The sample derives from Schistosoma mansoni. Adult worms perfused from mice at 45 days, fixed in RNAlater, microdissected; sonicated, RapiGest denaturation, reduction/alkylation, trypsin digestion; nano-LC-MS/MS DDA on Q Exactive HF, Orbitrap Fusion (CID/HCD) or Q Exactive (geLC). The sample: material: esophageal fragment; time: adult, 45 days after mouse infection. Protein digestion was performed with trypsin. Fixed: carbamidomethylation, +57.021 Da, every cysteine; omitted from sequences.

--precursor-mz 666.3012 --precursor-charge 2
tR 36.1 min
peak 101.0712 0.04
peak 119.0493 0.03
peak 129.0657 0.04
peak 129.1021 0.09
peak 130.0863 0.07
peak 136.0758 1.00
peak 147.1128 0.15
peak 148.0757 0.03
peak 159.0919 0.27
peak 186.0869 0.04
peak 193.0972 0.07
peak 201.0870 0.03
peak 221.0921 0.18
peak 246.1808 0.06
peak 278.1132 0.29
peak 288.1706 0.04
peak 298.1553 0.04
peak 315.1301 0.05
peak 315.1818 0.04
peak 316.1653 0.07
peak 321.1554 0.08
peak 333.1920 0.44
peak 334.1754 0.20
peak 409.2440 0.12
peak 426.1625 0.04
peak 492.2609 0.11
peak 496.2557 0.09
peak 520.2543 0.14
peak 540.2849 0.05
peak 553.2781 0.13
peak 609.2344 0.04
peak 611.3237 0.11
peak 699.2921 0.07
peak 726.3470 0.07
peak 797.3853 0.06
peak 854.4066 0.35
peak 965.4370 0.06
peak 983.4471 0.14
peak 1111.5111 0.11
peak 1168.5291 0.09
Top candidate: YGGAEGADAMYVK
Estimated confidence: 99%
Calculated monoisotopic mass: 1330.5864 Da
Share of listed intensity explained: 64%
Bonds covered: 12 of 12
Source protein: Elongin-C (G4VL25)
Residues: 14-26
Protein's organism: Schistosoma mansoni
Observed mass: 1330.588 Da
Order not shown by the fragments: none
Fragment matches:
mz,ion
101.0712,int(GA-CO)
129.0657,int(GA)
129.1021,y1-H2O
130.0863,y1-NH3
136.0758,Imm-Y
147.1128,y1
186.0869,int(GGA)
193.0972,a2
201.0870,int(AE)
221.0921,b2
246.1808,y2
278.1132,b3
315.1301,int(GGAE)
409.2440,y3
540.2849,y4
611.3237,y5
726.3470,y6
797.3853,y7
854.4066,y8
965.4370,y9-H2O
983.4471,y9
1111.5111,y11
1168.5291,y12